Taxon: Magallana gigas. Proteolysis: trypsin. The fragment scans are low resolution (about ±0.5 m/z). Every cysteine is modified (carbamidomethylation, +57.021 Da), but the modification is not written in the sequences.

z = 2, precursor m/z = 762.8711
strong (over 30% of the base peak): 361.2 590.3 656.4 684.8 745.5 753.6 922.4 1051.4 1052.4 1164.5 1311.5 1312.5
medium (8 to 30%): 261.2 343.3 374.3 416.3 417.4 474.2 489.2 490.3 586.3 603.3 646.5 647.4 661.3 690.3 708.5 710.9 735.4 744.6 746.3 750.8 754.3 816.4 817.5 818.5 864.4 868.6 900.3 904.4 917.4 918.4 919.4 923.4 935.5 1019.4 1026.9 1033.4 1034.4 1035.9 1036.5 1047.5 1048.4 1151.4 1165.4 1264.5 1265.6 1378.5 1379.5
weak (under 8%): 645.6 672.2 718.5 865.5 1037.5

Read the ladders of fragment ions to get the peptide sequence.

Precursor m/z 762.8711, charge 2+, neutral mass 1523.728 Da.

y series read C-terminus first; origin at water plus a proton (19.018):
y2 261.2: +242.2 = a gap (could be E + L/I, or K/Q + N, in either order)
y3 374.3: +113.1 = L/I
y4 489.2: +114.9 = D
y5 590.3: +101.1 = T
y6 661.3: +71.0 = A
y8 922.4: +261.1 = a gap (could be C(+57.02) + T, or F + N, or M(+15.99) + N, in either order)
y9 1051.4: +129.0 = E
y10 1164.5: +113.1 = L/I
y11 1311.5: +147.0 = F
From: last y ion; to: whole peptide (MH+); difference: 213.2 = a gap (could be G + R, or N + V, in either order)

Series: b; read from: N-terminus; start: a proton (1.007):
b(n) 361.2: +360.2 = a gap (residues unknown)
b(n) 474.2: +113.0 = L/I
b(n) 603.3: +129.1 = E
b(n) 864.4: +261.1 = a gap (could be C(+57.02) + T, or F + N, or M(+15.99) + N, in either order)
b(n) 935.5: +71.1 = A
b(n) 1036.5: +101.0 = T
b(n) 1151.4: +114.9 = D
b(n) 1264.5: +113.1 = L/I
b(n) 1378.5: +114.0 = N
Subtracting water and the last b ion from MH+: 128.2 = K/Q

Together the steps give [213.2]FLE[261.1]ATDLN(K/Q), with each open stretch written as its mass. L = Leu or Ile.

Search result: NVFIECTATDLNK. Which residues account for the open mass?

213.2 Da is NV, whose residues add up to 213.111.
261.1 Da is C(+57.02)T, whose residues add up to 261.078.
The whole peptide comes to 1523.729 Da, against 1523.728 measured.

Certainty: 0.99
Fragment ions:
* 261.2 = y2
* 361.2 = b3
* 374.3 = y3
* 474.2 = b4
* 489.2 = y4
* 490.3 = y4 13C
* 586.3 = b5-NH3
* 590.3 = y5
* 603.3 = b5
* 656.4 = y11(2+)
* 661.3 = y6
* 753.6 = precursor-H2O(2+)
* 864.4 = b7
* 865.5 = b7 13C
* 904.4 = y8-H2O
* 917.4 = b8-H2O
* 918.4 = b8-NH3
* 919.4 = b8-NH3 13C
* 922.4 = y8
* 923.4 = y8 13C
* 935.5 = b8
* 1019.4 = b9-NH3
* 1034.4 = y9-NH3
* 1036.5 = b9
* 1037.5 = b9 13C
* 1051.4 = y9
* 1052.4 = y9 13C
* 1151.4 = b10
* 1164.5 = y10
* 1165.4 = y10 13C
* 1264.5 = b11
* 1311.5 = y11
* 1312.5 = y11 13C
* 1378.5 = b12